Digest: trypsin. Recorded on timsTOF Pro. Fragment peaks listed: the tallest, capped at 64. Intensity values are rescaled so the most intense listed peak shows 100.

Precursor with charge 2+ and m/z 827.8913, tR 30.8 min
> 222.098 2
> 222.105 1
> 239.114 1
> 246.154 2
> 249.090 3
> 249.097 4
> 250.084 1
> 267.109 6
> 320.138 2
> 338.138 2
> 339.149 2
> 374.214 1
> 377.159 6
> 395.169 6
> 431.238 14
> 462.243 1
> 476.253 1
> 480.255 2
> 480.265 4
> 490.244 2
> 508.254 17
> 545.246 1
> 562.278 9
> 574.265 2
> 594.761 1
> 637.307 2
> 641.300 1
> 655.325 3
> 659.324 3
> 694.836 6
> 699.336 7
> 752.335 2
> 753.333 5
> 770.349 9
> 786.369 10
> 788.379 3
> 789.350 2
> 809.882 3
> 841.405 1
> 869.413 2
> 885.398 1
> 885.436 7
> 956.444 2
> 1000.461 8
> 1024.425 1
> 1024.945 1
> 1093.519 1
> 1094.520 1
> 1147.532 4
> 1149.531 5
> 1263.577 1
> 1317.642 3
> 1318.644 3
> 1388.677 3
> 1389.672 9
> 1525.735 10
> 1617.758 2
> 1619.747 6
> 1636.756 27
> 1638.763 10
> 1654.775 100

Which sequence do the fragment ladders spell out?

The neutral mass of the precursor (m/z 827.8913, 2+) is 1653.768 Da.

y ladder, read from the C-terminal end, beginning with water plus a proton (19.018):
y2 246.154: +227.136 = a gap, perhaps A + R, or L/I + N, or Q + V
y3 374.214: +128.060 = Q
y4 431.238: +57.024 = G
y5 562.278: +131.040 = M
y6 699.336: +137.058 = H
y7 786.369: +87.033 = S
y8 885.436: +99.067 = V
y9 1000.461: +115.025 = D
y10 1147.532: +147.071 = F
y12 1317.642: +170.110 = a gap, perhaps A + V, or G + L/I
y13 1388.677: +71.035 = A
y14 1525.735: +137.058 = H
The whole peptide (MH+) lies 129.04 above the last y ion, matching E

The b series goes from the N-terminus, and its starting value is a proton (1.007):
b2 267.109: +266.102 = a gap, perhaps E + H
b? 395.169: +128.060 = a gap, perhaps Q, or A + G
b? 508.254: +113.085 = L/I
b? 655.325: +147.071 = F
b? 770.349: +115.024 = D
b? 869.413: +99.064 = V
b? 956.444: +87.031 = S
b? 1093.519: +137.075 = H

b 395.169 plus y 1317.642 differs from the neutral mass plus two protons by 57.03 = G

Result: EHAGLFDVSHMGQ(227.136 Da), incomplete where a mass is shown. Each L may be isoleucine.

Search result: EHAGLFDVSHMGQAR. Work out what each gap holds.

Gap 227.136 -> AR (227.138)
Peptide mass: 1653.768 Da (calculated).

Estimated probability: 99%
Ions assigned:
246.154: y2
374.214: y3
431.238: y4
562.278: y5
699.336: y6
786.369: y7
885.436: y8
1000.461: y9
1147.532: y10
574.265: y10++
1317.642: y12
659.324: y12++
1388.677: y13
694.836: y13++
1525.735: y14
267.109: b2
395.169: b4
508.254: b5
655.325: b6
770.349: b7
869.413: b8
956.444: b9
1093.519: b10
641.300: b12++
545.246: y5-NH3
249.097: b2-H2O
320.138: b3-H2O
377.159: b4-H2O
490.244: b5-H2O
637.307: b6-H2O
752.335: b7-H2O
1263.577: b12-H2O
239.114: a2
480.255: a5
1654.775: p
1094.520: b10 M+1
1318.644: y12 M+1